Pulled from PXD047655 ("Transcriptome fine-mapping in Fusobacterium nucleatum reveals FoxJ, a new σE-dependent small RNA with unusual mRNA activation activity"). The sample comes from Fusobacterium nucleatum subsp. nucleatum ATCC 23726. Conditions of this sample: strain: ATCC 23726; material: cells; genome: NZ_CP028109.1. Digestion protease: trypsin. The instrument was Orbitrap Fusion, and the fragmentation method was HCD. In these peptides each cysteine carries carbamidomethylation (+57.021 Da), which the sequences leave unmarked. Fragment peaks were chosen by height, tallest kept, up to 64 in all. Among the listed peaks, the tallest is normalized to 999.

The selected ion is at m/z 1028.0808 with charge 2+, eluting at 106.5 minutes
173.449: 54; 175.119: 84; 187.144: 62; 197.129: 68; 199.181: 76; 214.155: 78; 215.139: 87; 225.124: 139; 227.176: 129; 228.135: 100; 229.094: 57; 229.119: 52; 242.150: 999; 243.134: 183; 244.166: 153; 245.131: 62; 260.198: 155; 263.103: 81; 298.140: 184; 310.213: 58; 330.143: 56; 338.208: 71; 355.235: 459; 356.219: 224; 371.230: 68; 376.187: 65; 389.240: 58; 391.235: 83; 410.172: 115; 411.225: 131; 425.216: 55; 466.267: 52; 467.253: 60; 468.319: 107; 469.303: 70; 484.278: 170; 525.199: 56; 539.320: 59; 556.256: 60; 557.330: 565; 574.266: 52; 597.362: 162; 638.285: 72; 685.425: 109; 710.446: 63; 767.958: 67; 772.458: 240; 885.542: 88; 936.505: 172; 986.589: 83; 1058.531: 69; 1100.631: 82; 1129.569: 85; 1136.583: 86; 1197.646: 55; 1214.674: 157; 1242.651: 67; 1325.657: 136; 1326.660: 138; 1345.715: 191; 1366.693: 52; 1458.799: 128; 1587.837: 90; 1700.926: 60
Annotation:
187.14 → internal TI-CO
197.13 → internal TI-H2O
199.18 → internal IL-CO
214.16 → a2
215.14 → internal TI
225.12 → b2-NH3
227.18 → internal IL
229.09 → internal NN
242.15 → b2
243.13 → internal LE
245.13 → internal LM
260.20 → y2
298.14 → internal PAE
330.14 → internal NNT
338.21 → b3-NH3
355.24 → b3
356.22 → internal ILE
371.23 → y3-H2O
389.24 → y3
411.23 → internal PAEL
468.32 → b4
469.30 → internal ILEL
484.28 → internal QILE
539.32 → y5-H2O
557.33 → y5
597.36 → b5
685.43 → y6
710.45 → b6
772.46 → y7
885.54 → y8
986.59 → y9
1100.63 → y10
1197.65 → y11-NH3
1214.67 → y11
1345.72 → y12
1458.80 → y13
1587.84 → y14
1700.93 → y15
Call: IQILELMNNTISKPAELK (prob. 0.99)
Modified residues: none
Precursor error: +1.2 ppm
Cleavages seen: 14 of 17
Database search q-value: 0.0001
Taxon: Fusobacterium nucleatum
Neutral mass: 2054.147 Da